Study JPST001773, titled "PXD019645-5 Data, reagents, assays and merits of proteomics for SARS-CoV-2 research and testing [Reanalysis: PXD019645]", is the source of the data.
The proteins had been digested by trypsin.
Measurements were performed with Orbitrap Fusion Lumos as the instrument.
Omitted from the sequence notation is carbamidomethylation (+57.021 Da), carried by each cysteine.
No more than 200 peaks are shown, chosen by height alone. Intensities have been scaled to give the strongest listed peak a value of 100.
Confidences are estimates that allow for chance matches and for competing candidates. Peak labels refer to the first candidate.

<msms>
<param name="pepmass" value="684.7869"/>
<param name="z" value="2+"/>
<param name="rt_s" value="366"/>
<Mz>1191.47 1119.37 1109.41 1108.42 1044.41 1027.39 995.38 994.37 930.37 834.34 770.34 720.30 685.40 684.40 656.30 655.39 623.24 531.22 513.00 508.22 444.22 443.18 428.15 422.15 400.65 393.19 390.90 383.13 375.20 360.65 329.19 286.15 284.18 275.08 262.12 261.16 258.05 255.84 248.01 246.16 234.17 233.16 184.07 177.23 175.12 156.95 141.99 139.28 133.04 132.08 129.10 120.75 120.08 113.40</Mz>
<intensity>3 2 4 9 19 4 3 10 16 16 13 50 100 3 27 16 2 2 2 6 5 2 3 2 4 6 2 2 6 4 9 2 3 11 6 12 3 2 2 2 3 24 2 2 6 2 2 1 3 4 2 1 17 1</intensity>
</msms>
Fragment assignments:
| m/z | ion |
|---|---|
| 175.12 | y1 |
| 246.16 | y2 |
| 393.19 | y3 |
| 508.22 | y4 |
| 623.24 | y5 |
| 720.30 | y6 |
| 360.65 | y6++ |
| 834.34 | y7 |
| 994.37 | y8 |
| 1108.42 | y9 |
| 261.16 | b2 |
| 375.20 | b3 |
| 444.22 | y4-CH4SO |
| 656.30 | y6-CH4SO |
| 770.34 | y7-CH4SO |
| 930.37 | y8-CH4SO |
| 1044.41 | y9-CH4SO |
| 233.16 | a2 |
| 262.12 | internal-FN |
| 275.08 | internal-NC |
| 120.08 | imm(F) |
| 133.04 | imm(C(cam)) |
| 234.17 | a2 iso1 |
Peptide call: IFNCNPDDM[+15.9949]AR (99%)
Modifications: oxidation on M9 | Chemical formula: C55H85N17O20S2 | Calculated monoisotopic mass: 1367.5598 Da | Error: -0.4 ppm | Matched intensity: 59% | Backbone bonds with an ion: 9 of 10 | Neutral mass: 1367.559 Da | Residues the ladder does not order: I1-F2